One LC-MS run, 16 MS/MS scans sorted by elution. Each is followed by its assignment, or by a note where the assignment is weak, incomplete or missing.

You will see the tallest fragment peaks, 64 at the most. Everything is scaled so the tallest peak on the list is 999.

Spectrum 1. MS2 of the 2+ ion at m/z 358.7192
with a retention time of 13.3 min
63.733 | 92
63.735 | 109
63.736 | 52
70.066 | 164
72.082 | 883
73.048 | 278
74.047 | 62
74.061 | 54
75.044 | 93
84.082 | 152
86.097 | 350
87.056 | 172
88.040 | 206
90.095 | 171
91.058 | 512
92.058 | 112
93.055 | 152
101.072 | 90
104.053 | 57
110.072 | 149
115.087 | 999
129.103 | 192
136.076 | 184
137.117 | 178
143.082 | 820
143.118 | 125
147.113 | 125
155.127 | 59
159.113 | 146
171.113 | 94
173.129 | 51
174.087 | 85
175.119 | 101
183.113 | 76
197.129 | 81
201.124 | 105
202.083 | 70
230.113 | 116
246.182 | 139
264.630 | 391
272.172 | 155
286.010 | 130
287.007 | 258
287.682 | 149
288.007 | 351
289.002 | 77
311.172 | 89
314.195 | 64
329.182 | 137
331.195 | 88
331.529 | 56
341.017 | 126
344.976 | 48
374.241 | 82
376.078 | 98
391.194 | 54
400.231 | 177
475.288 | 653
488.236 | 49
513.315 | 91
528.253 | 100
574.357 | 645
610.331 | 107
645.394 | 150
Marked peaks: a2 115.087; imm. V 72.082; b2 143.082; y4 475.288; y5 574.357; y1-H2O 129.103; imm. K-NH3 84.082; y6 645.394; y5(2+) 287.682; y2 246.182; int VTQ 329.182; y1 147.113; imm. Q 101.072; int VTQ-H2O 311.172; y3 374.241; y6-H2O(2+) 314.195; imm. T 74.061
Top hit: AAVTQVK, strong, 95%
Formula: C31H57N9O10
Species: Drosophila melanogaster
Order not shown by the fragments: none

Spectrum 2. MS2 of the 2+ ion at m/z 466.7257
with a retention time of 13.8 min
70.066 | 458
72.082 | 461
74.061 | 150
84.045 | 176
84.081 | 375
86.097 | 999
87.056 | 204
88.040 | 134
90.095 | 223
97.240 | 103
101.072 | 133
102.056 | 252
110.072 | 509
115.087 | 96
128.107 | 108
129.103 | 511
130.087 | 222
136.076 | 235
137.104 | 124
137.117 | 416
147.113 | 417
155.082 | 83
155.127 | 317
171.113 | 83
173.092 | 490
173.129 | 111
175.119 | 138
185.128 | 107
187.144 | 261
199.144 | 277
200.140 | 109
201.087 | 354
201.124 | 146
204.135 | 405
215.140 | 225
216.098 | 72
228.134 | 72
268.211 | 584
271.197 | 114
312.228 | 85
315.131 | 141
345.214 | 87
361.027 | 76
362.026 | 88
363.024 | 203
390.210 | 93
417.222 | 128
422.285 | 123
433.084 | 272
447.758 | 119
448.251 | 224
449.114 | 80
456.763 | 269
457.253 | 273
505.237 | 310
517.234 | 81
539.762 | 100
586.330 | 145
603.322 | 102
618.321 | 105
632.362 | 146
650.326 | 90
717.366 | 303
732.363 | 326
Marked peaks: imm. L/I 86.097; a2 173.092; b2 201.087; y6 732.363; y4 505.237; imm. E 102.056; imm. N 87.056; imm. E-H2O 84.045; imm. T 74.061; b3 315.131; y1 175.119; imm. D 88.040; y5 618.321; y3 390.210
Top hit: AENIDNTR, moderate, 75%

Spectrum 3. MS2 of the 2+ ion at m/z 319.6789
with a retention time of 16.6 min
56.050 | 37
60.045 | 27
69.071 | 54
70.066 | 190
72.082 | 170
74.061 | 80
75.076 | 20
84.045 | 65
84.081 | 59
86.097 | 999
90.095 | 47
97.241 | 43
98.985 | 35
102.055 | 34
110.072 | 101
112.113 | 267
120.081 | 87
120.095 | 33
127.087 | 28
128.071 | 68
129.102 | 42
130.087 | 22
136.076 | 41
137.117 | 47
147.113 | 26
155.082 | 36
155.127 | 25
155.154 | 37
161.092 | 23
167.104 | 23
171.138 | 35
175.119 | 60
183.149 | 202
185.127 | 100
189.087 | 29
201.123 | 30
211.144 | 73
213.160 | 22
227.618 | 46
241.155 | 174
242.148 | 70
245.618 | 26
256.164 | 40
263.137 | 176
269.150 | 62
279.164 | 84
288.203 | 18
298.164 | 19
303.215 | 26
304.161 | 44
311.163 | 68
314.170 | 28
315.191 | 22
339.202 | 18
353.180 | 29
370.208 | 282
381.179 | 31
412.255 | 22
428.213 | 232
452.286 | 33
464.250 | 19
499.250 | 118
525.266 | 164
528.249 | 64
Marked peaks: no assignments
Top hit: unidentified

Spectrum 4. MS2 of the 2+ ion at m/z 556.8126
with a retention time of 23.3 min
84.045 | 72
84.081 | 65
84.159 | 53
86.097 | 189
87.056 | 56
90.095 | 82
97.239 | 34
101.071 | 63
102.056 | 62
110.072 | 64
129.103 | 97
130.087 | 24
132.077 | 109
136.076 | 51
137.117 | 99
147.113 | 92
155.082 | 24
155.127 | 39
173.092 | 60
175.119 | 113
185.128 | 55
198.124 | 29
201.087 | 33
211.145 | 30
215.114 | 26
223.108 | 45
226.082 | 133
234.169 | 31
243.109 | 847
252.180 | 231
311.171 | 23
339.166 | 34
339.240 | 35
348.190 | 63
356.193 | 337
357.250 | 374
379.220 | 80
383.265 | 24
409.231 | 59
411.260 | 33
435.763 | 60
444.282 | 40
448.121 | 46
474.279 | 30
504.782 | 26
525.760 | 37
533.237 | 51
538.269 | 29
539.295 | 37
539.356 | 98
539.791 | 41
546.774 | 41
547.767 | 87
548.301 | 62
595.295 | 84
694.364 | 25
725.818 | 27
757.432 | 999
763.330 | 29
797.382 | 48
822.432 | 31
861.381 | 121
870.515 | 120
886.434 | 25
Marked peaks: y7 757.432; b2 243.109; b3 356.193; imm. L/I 86.097; b2-NH3 226.082; y8 870.515; y1 175.119; y7(2+) 379.220; imm. Q-NH3 84.045; imm. K-NH3 84.081; imm. Q 101.071; prec-NH3(2+) 548.301; y8(2+) 435.763; a1 87.056; b3-NH3 339.166; y4 474.279; int IP 211.145; a2 215.114
Top hit: NQIPSVGNKR, weak, 50%

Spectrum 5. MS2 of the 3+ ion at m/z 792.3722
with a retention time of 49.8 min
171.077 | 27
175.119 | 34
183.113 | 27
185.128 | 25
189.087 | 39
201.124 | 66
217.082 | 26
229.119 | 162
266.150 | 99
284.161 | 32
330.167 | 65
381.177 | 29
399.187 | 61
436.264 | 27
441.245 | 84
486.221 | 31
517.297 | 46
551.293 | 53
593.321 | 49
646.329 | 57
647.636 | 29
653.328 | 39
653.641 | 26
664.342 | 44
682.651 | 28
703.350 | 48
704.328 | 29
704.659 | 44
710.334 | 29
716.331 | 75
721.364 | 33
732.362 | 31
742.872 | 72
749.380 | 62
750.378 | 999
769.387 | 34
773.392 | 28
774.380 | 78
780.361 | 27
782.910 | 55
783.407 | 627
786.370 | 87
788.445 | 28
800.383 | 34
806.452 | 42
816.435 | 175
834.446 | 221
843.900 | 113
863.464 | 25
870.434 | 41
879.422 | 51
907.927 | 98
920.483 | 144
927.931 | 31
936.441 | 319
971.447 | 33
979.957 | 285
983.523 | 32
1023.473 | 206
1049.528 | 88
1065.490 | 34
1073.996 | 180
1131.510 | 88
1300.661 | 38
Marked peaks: no assignments
Top hit: no confident match

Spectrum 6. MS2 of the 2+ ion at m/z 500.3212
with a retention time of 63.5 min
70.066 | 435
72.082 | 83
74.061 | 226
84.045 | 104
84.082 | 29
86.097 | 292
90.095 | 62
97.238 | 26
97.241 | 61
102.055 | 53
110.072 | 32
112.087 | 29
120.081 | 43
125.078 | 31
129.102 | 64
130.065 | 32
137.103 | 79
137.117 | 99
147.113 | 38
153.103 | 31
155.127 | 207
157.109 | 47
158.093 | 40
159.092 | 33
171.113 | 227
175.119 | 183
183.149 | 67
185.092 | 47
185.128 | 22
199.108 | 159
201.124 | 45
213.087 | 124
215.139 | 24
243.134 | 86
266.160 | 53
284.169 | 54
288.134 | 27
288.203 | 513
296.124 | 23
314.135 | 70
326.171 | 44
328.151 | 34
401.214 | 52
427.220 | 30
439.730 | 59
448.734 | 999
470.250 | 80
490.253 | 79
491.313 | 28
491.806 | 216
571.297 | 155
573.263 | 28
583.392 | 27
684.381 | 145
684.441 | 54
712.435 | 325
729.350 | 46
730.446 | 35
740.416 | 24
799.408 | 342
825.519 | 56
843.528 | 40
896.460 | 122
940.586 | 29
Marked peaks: y2 288.203; b6 712.435; imm. L/I 86.097; prec-NH3(2+) 491.806; y1 175.119; imm. E-H2O 84.045; b7 825.519; a6 684.441; imm. E 102.055; y1-H2O 157.109; y7 843.528; y1-NH3 158.093; y6 730.446; imm. R-NH3 112.087; prec-H2O(2+) 491.313; b5 583.392
Top hit: RLLLSEIR, moderate, 75%

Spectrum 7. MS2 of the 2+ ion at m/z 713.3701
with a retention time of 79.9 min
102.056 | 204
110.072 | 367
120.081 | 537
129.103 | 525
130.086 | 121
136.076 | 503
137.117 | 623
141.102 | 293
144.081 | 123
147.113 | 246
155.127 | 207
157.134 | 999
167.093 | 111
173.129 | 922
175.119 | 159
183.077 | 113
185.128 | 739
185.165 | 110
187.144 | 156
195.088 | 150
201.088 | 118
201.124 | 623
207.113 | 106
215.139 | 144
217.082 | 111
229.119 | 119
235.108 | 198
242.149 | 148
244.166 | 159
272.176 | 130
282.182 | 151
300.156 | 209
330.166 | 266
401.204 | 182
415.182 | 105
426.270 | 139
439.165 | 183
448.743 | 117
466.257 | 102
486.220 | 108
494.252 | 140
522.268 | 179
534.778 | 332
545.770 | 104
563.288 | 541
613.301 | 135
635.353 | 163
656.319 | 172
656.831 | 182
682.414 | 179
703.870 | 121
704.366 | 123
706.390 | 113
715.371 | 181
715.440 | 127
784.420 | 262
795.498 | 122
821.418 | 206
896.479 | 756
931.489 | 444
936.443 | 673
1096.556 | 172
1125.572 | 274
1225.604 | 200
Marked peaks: a2 173.129; y6 896.479; b2 201.124; imm. F 120.081; y1-H2O 129.103; imm. Y 136.076; b3 330.166; y1 147.113; imm. E 102.056; y9 1225.604; b4 401.204; y8 1096.556; y9(2+) 613.301; y1-NH3 130.086; y6(2+) 448.743
Top hit: SIEAEPWYFRK, weak, 45%

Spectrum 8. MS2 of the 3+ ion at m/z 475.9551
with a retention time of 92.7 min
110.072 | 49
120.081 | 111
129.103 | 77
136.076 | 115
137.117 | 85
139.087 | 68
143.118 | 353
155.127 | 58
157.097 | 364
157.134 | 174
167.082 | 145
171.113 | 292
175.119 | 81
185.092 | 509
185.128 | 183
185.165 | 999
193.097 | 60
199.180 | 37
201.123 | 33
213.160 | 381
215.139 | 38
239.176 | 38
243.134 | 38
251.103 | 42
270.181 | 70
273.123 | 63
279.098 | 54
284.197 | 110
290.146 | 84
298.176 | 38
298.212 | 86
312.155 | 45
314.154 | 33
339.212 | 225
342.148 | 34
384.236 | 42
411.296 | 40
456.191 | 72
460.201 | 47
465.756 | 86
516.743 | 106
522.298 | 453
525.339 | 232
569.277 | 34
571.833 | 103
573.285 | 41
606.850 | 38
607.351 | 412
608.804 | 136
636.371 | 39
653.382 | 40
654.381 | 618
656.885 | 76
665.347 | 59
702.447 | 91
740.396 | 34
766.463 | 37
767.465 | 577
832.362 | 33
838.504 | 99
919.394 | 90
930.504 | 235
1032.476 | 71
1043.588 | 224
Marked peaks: a2 185.165; y9(2+) 522.298; y11(2+) 607.351; b2 213.160; y8 930.504; y9 1043.588; b3 284.197; y10(2+) 571.833; y8(2+) 465.756; y1-H2O 129.103; y12(2+) 656.885; int VAV 270.181
Top hit: IVAVLLENDVRGK, weak, 60%

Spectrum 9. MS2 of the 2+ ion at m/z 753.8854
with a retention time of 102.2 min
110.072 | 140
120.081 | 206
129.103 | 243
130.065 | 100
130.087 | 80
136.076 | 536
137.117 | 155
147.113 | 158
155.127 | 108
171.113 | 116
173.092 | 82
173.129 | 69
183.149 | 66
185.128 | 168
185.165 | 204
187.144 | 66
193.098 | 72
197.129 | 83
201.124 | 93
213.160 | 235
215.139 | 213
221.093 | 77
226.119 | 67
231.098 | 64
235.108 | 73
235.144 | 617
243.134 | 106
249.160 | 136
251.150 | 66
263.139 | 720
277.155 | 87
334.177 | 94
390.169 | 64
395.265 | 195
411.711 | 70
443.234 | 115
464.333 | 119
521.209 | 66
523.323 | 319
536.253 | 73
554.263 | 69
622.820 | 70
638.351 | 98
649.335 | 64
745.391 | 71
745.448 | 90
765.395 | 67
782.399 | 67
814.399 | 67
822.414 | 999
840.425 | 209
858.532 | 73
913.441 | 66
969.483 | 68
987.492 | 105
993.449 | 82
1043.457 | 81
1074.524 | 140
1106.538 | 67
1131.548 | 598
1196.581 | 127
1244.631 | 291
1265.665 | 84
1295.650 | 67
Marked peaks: no assignments
Top hit: not identified

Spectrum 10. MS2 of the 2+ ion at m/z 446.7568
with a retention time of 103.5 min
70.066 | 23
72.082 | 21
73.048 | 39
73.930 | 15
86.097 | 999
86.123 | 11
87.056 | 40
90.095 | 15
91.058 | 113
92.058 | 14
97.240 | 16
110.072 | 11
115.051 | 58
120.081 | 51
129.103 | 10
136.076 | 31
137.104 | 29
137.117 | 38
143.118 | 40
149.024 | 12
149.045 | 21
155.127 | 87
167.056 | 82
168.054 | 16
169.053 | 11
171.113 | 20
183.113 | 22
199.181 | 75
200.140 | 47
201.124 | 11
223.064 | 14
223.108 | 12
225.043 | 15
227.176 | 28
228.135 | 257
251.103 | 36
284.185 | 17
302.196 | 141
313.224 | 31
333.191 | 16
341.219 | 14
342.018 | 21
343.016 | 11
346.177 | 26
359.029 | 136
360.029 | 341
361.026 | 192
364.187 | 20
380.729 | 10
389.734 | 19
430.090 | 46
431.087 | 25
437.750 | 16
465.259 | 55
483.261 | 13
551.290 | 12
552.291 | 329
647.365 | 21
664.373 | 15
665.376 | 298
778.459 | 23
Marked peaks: no assignments
Top hit: none found

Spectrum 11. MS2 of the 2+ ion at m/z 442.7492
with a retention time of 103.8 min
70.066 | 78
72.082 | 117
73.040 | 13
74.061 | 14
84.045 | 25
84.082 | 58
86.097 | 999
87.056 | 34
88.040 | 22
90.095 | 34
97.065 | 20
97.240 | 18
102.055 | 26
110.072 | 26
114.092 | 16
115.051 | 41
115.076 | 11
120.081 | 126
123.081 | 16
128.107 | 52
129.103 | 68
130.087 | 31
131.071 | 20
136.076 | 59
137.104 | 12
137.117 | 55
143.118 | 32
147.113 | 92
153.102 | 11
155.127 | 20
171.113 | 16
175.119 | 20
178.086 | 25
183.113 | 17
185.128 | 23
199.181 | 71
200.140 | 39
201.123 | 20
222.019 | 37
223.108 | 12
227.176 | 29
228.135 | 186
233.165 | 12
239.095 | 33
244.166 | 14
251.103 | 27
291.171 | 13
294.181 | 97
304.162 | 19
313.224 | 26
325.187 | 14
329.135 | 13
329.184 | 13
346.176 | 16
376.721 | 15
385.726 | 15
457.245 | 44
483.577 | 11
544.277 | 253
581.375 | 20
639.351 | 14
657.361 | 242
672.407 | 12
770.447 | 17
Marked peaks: imm. L/I 86.097; y4 544.277; y5 657.361; b3 228.135; imm. F 120.081; y2 294.181; y1 147.113; int LL-CO 199.181; y1-H2O 129.103; imm. Y 136.076; imm. K-NH3 84.082; y3 457.245; b2 115.051; a3 200.140; a2 87.056; int GL-CO 143.118; y1-NH3 130.087; int LL 227.176; int SY 251.103; int LS 201.123; int LS-H2O 183.113; y6 770.447; int GL 171.113; y6(2+) 385.726; y6-H2O(2+) 376.721; y5-H2O 639.351; y5(2+) 329.184; int SY-CO 223.108
Top hit: GGLLSYFK, strong, 90%
Formula: C43H65N9O11
Species: Drosophila melanogaster
Order not shown by the fragments: none

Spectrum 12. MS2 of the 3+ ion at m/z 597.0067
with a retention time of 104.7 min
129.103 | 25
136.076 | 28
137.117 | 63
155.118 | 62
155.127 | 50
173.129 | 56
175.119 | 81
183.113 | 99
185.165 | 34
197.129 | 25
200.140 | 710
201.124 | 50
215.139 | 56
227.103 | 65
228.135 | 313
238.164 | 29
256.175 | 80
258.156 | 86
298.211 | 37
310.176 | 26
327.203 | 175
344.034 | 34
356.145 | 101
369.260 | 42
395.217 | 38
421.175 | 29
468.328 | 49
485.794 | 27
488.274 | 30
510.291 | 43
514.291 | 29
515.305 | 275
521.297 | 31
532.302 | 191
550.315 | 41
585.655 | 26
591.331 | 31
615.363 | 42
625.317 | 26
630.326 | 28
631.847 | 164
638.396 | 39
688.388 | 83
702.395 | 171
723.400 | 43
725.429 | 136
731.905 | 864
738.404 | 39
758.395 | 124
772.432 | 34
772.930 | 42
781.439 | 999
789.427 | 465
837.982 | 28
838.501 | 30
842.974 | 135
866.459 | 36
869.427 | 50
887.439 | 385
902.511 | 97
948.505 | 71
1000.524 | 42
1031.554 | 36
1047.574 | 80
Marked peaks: y13(2+) 781.439; y12(2+) 731.905; a2 200.140; b2 228.135; y4 515.305; b3 327.203; y10(2+) 631.847; int SI-H2O 183.113; y4(2+) 258.156; y11(2+) 688.388; y1 175.119; int SI-CO 173.129; int SI 201.124; b5-NH3 510.291; y13-NH3(2+) 772.930; y9(2+) 550.315; y13-H2O(2+) 772.432; prec-NH3(3+) 591.331; y13(3+) 521.297; y12(3+) 488.274; y5 630.326; y14(2+) 837.982; imm. Y 136.076; y8(2+) 485.794; b3-NH3 310.176
Top hit: NLVSIYEVLKDPSRR, very strong, 99%
Formula: C79H133N23O24
Species: Drosophila melanogaster
Order not shown by the fragments: V8-K10, P12-R14

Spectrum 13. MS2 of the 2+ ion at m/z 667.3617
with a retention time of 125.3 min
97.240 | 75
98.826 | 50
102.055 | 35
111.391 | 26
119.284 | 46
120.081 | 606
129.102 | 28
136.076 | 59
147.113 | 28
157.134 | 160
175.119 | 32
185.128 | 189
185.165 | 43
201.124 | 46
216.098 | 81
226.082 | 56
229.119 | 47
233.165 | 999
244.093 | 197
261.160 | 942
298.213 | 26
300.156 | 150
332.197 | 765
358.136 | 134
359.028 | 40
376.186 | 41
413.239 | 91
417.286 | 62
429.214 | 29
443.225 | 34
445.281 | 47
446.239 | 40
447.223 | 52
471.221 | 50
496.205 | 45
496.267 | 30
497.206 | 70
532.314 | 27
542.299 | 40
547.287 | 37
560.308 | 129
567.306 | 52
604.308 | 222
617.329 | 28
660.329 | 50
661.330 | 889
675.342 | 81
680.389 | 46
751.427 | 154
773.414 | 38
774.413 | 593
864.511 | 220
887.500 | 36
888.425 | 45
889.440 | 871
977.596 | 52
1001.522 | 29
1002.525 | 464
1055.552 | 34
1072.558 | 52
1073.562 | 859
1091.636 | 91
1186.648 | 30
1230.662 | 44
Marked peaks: a2 233.165; b2 261.160; y9 1073.562; b3 332.197; imm. F 120.081; y6 774.413; y8 1002.525; int LA 185.128; int LA-CO 157.134; int LAD 300.156; b5 560.308; int LADL 413.239; b6 675.342; b4 447.223; int DL 229.119; int DL-CO 201.124; b5-H2O 542.299; y7 887.500; imm. E 102.055; y9-H2O 1055.552; y1 175.119; y10 1186.648; b4-H2O 429.214; a5 532.314
Top hit: FLADLDAERKR, weak, 45%

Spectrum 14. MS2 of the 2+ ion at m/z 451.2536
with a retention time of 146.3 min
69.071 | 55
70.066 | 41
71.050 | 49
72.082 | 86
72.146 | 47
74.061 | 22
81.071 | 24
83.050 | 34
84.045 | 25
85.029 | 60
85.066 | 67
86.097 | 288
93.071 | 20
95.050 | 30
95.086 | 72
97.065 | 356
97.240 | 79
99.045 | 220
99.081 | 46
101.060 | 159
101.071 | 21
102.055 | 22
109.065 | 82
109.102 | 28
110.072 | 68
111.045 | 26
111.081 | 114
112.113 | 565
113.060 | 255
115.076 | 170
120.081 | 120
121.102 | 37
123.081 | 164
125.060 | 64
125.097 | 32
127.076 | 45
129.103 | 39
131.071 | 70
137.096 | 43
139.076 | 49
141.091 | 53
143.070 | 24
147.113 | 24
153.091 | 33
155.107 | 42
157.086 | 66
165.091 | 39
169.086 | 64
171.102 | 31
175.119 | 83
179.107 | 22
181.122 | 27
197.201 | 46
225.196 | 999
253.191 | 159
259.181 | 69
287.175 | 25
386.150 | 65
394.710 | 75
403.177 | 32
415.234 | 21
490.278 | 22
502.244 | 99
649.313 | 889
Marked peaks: no assignments
Top hit: no confident match

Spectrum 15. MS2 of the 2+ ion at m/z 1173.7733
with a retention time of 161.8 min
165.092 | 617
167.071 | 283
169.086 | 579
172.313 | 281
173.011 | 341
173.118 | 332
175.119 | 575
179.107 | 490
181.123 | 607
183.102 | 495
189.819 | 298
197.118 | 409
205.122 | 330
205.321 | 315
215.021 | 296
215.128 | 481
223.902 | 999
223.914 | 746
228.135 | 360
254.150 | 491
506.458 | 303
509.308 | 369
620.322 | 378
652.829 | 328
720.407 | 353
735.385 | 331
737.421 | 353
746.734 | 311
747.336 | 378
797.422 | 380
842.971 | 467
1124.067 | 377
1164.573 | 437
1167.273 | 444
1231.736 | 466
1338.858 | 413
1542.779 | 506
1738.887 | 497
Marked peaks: no assignments
Top hit: no reliable match

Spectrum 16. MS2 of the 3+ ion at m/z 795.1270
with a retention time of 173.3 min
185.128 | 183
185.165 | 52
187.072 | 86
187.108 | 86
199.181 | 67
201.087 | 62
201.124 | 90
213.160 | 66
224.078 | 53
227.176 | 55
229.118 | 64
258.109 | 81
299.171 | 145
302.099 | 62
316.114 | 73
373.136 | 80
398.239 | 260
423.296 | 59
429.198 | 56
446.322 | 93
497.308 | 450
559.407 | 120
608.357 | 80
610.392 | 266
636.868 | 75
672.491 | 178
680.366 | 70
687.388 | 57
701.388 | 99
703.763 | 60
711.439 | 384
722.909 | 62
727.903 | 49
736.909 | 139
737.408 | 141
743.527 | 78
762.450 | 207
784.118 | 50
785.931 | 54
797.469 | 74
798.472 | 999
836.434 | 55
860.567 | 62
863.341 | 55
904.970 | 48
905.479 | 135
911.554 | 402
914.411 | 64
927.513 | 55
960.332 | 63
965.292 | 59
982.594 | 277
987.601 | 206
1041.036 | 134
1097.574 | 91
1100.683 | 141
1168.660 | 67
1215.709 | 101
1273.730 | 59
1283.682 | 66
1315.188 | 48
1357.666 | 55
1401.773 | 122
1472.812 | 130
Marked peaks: no assignments
Top hit: unidentified

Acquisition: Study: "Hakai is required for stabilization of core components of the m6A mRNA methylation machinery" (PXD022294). Sample: Drosophila melanogaster. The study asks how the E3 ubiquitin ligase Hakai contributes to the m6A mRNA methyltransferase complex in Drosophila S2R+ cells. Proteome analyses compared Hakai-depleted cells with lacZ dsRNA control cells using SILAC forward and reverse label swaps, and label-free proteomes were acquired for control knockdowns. The sample: strain: S2R+; material: cells; silac mix: Hakai knockdown (heavy) vs lacZ control knockdown (light), forward. Protease used: trypsin. Instrument: Q Exactive Plus (fragmentation by HCD).